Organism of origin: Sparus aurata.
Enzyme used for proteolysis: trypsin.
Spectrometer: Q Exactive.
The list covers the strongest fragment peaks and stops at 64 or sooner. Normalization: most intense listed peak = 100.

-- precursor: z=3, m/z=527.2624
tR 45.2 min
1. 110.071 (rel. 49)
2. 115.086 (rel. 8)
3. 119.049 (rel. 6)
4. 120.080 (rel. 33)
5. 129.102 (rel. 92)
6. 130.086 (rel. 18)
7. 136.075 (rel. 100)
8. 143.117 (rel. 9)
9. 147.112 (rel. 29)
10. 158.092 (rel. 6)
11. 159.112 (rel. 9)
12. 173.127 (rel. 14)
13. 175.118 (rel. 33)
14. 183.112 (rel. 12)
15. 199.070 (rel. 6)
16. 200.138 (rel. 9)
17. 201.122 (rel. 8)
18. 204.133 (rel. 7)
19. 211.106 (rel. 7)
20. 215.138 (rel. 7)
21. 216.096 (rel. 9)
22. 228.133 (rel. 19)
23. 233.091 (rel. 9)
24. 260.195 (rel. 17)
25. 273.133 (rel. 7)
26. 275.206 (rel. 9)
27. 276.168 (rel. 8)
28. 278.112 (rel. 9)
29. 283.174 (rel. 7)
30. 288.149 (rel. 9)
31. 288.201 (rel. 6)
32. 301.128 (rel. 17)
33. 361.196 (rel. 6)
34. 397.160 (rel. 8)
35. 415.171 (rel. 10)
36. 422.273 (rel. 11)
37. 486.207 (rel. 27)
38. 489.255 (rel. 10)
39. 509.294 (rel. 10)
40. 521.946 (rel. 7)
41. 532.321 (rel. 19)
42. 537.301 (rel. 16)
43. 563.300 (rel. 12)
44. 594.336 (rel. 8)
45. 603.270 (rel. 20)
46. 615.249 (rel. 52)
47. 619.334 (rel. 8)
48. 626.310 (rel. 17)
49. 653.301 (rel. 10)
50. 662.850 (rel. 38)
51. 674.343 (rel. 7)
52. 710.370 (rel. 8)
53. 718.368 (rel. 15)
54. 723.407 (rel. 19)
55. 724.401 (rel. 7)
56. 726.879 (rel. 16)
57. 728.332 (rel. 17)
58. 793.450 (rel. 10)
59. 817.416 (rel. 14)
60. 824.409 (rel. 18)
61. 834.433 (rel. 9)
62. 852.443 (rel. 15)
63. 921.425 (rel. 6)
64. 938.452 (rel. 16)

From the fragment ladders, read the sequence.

Since the precursor at m/z 527.2624 has charge 3+, its neutral mass is 1578.765 Da.

Here is the y series, read from the C-terminus and starting from water plus a proton (19.018):
y1 147.112: +128.094 = K
y2 275.206: +128.094 = K
y3 422.273: +147.067 = F
y4 537.301: +115.028 = D
y(n) 852.443: +315.142 = a stretch that the mass alone does not identify
The gap from the last y ion to the whole peptide (MH+) is 727.33, which corresponds to a stretch that the mass alone does not identify

Reading the b ions from the N-terminus, with a proton (1.007) as the start:
b2 301.128: +300.121 = tentatively H + Y, or N + W, order unknown
b3 415.171: +114.043 = N
b4 486.207: +71.036 = A
b5 615.249: +129.042 = E
b6 728.332: +113.083 = L/I

Reading, N- to C-terminus: [gap 300.121]NAEL[gap 315.142]DFKK (unresolved stretches are given as masses). Any L could be I.

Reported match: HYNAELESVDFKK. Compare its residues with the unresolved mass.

HY accounts for the 300.121 gap (calc. 300.122).
ESV accounts for the 315.142 gap (calc. 315.143).
Total: 1578.768 Da calculated, 1578.765 Da from the precursor.

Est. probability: 99%
Explained peaks: 110.071 (immonium H), 120.080 (immonium F), 129.102 (y(1)-H2O), 130.086 (y(1)-NH3), 136.075 (immonium Y), 147.112 (y(1)), 273.133 (a(2)), 275.206 (y(2)), 276.168 (int. FK), 278.112 (int. YN), 301.128 (b(2)), 397.160 (b(3)-H2O), 415.171 (b(3)), 422.273 (y(3)), 486.207 (b(4)), 537.301 (y(4)), 615.249 (b(5)), 728.332 (b(6)), 834.433 (y(7)-H2O), 852.443 (y(7))